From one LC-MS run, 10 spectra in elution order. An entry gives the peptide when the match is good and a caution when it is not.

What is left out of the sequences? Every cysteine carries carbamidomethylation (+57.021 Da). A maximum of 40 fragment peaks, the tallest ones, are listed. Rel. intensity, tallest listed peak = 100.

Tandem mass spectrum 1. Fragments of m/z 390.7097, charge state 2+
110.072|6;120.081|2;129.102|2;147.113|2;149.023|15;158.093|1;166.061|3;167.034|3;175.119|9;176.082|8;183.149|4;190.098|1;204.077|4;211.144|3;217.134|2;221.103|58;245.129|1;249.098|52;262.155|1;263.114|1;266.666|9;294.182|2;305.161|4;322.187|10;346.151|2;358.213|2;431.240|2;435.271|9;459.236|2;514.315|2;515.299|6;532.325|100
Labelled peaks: 175.119 (y1), 322.187 (y2), 435.271 (y3), 532.325 (y4), 266.666 (y4++), 249.098 (b2), 346.151 (b3), 459.236 (b4), 158.093 (y1-NH3), 305.161 (y2-NH3), 514.315 (y4-H2O), 515.299 (y4-NH3), 221.103 (a2), 431.240 (a4), 183.149 (internal PL-CO), 211.144 (internal PL), 358.213 (internal PLF), 110.072 (imm H), 120.081 (imm F)
Leading candidate: (-17.03)-QHPLFR, probable
Chemical formula: C37H53N11O8
Precursor mass error: -3.9 ppm
Source protein: Protein kinase C theta type (PRKCQ, Q04759)
Measured neutral mass: 779.405 Da

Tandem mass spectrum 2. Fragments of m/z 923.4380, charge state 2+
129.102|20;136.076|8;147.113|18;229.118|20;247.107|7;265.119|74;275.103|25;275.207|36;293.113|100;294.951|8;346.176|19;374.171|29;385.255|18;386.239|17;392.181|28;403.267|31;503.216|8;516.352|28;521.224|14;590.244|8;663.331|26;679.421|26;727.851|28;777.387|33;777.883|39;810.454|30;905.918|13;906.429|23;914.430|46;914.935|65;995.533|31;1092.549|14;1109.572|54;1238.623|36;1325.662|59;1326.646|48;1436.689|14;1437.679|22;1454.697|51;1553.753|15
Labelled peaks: 147.113 (y1), 275.207 (y2), 403.267 (y3), 516.352 (y4), 679.421 (y5), 810.454 (y6), 995.533 (y8), 1109.572 (y9), 1238.623 (y10), 1325.662 (y11), 663.331 (y11++), 1454.697 (y12), 727.851 (y12++), 1553.753 (y13), 777.387 (y13++), 293.113 (b2), 392.181 (b3), 521.224 (b4), 129.102 (y1-H2O), 385.255 (y3-H2O), 386.239 (y3-NH3), 1092.549 (y9-NH3), 1436.689 (y12-H2O), 1437.679 (y12-NH3), 275.103 (b2-H2O), 374.171 (b3-H2O), 503.216 (b4-H2O), 590.244 (b5-H2O), 265.119 (a2), 914.430 (parent-H2O++), 914.935 (parent-NH3++), 229.118 (internal VE), 136.076 (imm Y), 777.883 (y13++ isotope)
Leading candidate: EYVESENGQMYIQKK, confident
Chemical formula: C80H124N20O28S
Precursor mass error: -0.0 ppm
Source protein: Protein kinase C theta type (PRKCQ, Q04759)
Measured neutral mass: 1844.861 Da

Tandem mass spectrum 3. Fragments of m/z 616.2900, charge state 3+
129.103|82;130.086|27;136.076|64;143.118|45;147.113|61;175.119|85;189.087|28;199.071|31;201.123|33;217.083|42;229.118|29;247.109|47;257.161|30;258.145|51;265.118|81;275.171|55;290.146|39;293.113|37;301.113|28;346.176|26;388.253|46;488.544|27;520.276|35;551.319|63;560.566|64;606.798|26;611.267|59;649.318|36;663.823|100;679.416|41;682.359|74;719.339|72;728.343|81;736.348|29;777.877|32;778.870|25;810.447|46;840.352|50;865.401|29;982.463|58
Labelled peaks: 147.113 (y1), 679.416 (y5), 810.447 (y6), 663.823 (y11++), 728.343 (y12++), 777.877 (y13++), 293.113 (b2), 129.103 (y1-H2O), 130.086 (y1-NH3), 719.339 (y12-H2O++), 265.118 (a2), 301.113 (internal N(+0.98)GQ), 136.076 (imm Y)
Leading candidate: EYVESEN(+0.98)GQMYIQKK, likely; EYVESENGQ(+0.98)MYIQKK, unlikely
The site of the modification is ambiguous.
Source protein: Protein kinase C theta type (PRKCQ, Q04759)
Measured neutral mass: 1845.848 Da

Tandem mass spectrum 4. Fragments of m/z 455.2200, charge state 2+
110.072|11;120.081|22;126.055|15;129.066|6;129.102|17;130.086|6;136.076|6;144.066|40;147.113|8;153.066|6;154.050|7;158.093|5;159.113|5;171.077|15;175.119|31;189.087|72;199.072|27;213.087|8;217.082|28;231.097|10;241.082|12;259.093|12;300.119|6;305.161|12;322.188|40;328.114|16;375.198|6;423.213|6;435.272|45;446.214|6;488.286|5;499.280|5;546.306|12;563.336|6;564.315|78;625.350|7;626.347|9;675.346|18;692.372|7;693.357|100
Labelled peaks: 175.119 (y1), 322.188 (y2), 435.272 (y3), 564.315 (y4), 693.357 (y5), 217.082 (b2), 158.093 (y1-NH3), 305.161 (y2-NH3), 546.306 (y4-H2O), 675.346 (y5-H2O), 199.072 (b2-H2O), 328.114 (b3-H2O), 189.087 (a2), 446.214 (parent-H2O++), 213.087 (internal TE-H2O), 231.097 (internal TE), 241.082 (internal EQ(+0.98)-H2O), 259.093 (internal EQ(+0.98)), 120.081 (imm F)
Leading candidate: DTEQ(+0.98)IFR, confident
Chemical formula: C39H60N10O15
Precursor mass error: +1.6 ppm
Source protein: Protein kinase C theta type (PRKCQ, Q04759)
Measured neutral mass: 908.425 Da

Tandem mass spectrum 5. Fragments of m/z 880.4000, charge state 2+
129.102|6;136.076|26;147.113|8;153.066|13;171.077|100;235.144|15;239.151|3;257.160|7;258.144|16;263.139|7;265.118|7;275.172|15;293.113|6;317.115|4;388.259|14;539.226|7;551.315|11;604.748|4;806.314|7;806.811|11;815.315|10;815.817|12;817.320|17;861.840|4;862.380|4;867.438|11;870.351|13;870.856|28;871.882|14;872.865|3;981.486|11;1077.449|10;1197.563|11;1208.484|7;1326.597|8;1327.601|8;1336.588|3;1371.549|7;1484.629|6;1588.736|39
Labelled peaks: 147.113 (y1), 275.172 (y2), 388.259 (y3), 551.315 (y4), 867.438 (y7), 981.486 (y8), 1197.563 (y10), 1326.597 (y11), 1588.736 (y13), 129.102 (y1-H2O), 257.160 (y2-H2O), 258.144 (y2-NH3), 317.115 (b2-H2O), 871.882 (parent-NH3++), 136.076 (imm Y), 1327.601 (y11 isotope)
Leading candidate: (+42.01)-EYVESENGQMYIQK, probable
Chemical formula: C76H114N18O28S
Precursor mass error: +4.8 ppm
Source protein: Protein kinase C theta type (PRKCQ, Q04759)
Measured neutral mass: 1758.785 Da

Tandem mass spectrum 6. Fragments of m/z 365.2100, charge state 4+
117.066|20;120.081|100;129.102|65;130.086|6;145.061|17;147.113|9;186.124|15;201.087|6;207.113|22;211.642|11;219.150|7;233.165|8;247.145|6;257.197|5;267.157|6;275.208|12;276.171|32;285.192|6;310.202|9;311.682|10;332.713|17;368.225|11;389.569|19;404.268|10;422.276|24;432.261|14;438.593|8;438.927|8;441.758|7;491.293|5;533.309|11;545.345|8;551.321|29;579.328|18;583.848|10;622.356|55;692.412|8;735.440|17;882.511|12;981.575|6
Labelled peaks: 147.113 (y1), 275.208 (y2), 422.276 (y3), 211.642 (y3++), 551.321 (y4), 622.356 (y5), 311.682 (y5++), 735.440 (y6), 368.225 (y6++), 882.511 (y7), 441.758 (y7++), 981.575 (y8), 491.293 (y8++), 583.848 (y10++), 389.569 (y10+++), 438.593 (y11+++), 145.061 (b2), 129.102 (y1-H2O), 130.086 (y1-NH3), 257.197 (y2-H2O), 404.268 (y3-H2O), 533.309 (y4-H2O), 267.157 (y4-H2O++), 117.066 (a2), 186.124 (internal GK), 201.087 (internal AE), 219.150 (internal VF-CO), 247.145 (internal VF), 276.171 (internal FK), 285.192 (internal GKV), 432.261 (internal FGKV), 120.081 (imm F), 438.927 (y11+++ isotope)
Leading candidate: GSFGKVFLAEFKK, confident
Chemical formula: C71H108N16O17
Precursor mass error: +2.1 ppm
Source protein: Protein kinase C theta type (PRKCQ, Q04759)
Measured neutral mass: 1456.811 Da

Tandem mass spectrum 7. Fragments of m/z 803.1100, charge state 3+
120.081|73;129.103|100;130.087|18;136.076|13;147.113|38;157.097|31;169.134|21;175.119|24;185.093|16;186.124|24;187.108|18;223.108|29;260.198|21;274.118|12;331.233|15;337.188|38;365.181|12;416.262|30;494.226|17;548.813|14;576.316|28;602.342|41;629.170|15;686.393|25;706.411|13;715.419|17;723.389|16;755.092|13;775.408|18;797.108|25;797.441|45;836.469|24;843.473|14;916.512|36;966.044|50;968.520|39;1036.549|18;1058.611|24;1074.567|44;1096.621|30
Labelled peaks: 147.113 (y1), 260.198 (y2), 331.233 (y3), 968.520 (y8), 1096.621 (y9), 548.813 (y9++), 686.393 (y11++), 916.512 (y15++), 966.044 (y16++), 1058.611 (y18++), 755.092 (y19+++), 576.316 (b6), 723.389 (b7), 836.469 (b8), 1036.549 (b10), 1074.567 (b19++), 129.103 (y1-H2O), 130.087 (y1-NH3), 274.118 (b3-H2O), 797.108 (parent-H2O+++), 797.441 (parent-NH3+++), 186.124 (internal GK), 120.081 (imm F)
Leading candidate: GSFGKVFLAEFKKTNQFFAIK, confident
Chemical formula: C117H175N27O28
Precursor mass error: -0.8 ppm
Source protein: Protein kinase C theta type (PRKCQ, Q04759)
Measured neutral mass: 2406.308 Da

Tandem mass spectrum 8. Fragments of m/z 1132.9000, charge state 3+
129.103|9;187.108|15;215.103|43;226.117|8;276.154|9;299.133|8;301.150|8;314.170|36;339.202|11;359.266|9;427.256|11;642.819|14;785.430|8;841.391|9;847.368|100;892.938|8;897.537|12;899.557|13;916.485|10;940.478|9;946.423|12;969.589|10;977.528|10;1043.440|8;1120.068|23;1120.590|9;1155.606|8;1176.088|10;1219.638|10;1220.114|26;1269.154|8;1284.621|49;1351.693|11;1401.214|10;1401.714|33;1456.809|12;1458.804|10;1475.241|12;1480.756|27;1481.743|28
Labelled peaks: 276.154 (y2), 847.368 (y7), 946.423 (y8), 1284.621 (y11), 642.819 (y11++), 1480.756 (y13), 1120.068 (y20++), 1220.114 (y22++), 1401.714 (y25++), 1475.241 (y26++), 301.150 (b4), 129.103 (y1-H2O), 841.391 (b8-H2O), 187.108 (internal VS), 226.117 (internal PQ), 339.202 (internal PQL)
Leading candidate: AASAFFTYVSLSQ(+0.98)EGRSLPVPQLVPETEDEK, likely; AASAFFTYVSLSQEGRSLPVPQLVPETEDEK selected as M+1, unlikely
Either deamidation, or the instrument picked a heavier isotope.
Source protein: Cytosolic acyl coenzyme A thioester hydrolase (ACOT7, O00154)
Measured neutral mass: 3395.678 Da

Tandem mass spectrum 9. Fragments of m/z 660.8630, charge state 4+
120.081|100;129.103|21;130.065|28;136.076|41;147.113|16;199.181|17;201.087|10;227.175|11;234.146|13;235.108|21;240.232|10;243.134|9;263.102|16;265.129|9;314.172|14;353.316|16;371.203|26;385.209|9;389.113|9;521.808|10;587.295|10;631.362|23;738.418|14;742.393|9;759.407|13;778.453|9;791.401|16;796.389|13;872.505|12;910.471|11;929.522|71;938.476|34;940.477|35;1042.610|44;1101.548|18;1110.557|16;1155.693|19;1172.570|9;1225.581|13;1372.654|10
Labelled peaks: 147.113 (y1), 234.146 (y2), 371.203 (y3), 631.362 (y5), 759.407 (y6), 872.505 (y7), 929.522 (y8), 1042.610 (y9), 521.808 (y9++), 1155.693 (y10), 263.102 (b2), 791.401 (b7), 938.476 (b8), 1101.548 (b9), 1172.570 (b10), 1372.654 (b12), 129.103 (y1-H2O), 742.393 (y6-NH3), 1225.581 (b11-H2O), 235.108 (a2), 199.181 (internal II-CO), 201.087 (internal AE), 227.175 (internal II), 243.134 (internal EI), 314.172 (internal AEI), 385.209 (internal AAEI), 120.081 (imm F), 136.076 (imm Y)
Leading candidate: FDLSRATFYAAEIILGLQFLHSK, probable
Chemical formula: C125H190N30O33
Precursor mass error: +4.4 ppm
Source protein: Protein kinase C theta type (PRKCQ, Q04759)
Measured neutral mass: 2639.423 Da

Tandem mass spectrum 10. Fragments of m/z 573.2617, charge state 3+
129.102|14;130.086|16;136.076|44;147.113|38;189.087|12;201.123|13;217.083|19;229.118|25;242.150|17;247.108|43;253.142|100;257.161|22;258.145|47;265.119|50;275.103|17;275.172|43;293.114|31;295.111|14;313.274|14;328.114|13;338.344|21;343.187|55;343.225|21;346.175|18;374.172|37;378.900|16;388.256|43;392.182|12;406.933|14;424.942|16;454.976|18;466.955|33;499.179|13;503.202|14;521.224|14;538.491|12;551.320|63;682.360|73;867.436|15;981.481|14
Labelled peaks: 147.113 (y1), 275.172 (y2), 388.256 (y3), 551.320 (y4), 682.360 (y5), 867.436 (y7), 981.481 (y8), 293.114 (b2), 392.182 (b3), 521.224 (b4), 129.102 (y1-H2O), 130.086 (y1-NH3), 257.161 (y2-H2O), 258.145 (y2-NH3), 275.103 (b2-H2O), 374.172 (b3-H2O), 265.119 (a2), 189.087 (internal ES-CO), 201.123 (internal VE-CO), 217.083 (internal ES), 229.118 (internal VE), 242.150 (internal IQ), 295.111 (internal MY), 136.076 (imm Y)
Leading candidate: EYVESENGQMYIQK, confident
Chemical formula: C74H112N18O27S
Precursor mass error: -1.9 ppm
Source protein: Protein kinase C theta type (PRKCQ, Q04759)
Measured neutral mass: 1716.763 Da

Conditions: The analysed material came from Homo sapiens. The protease here was trypsin. Fragmentation: HCD.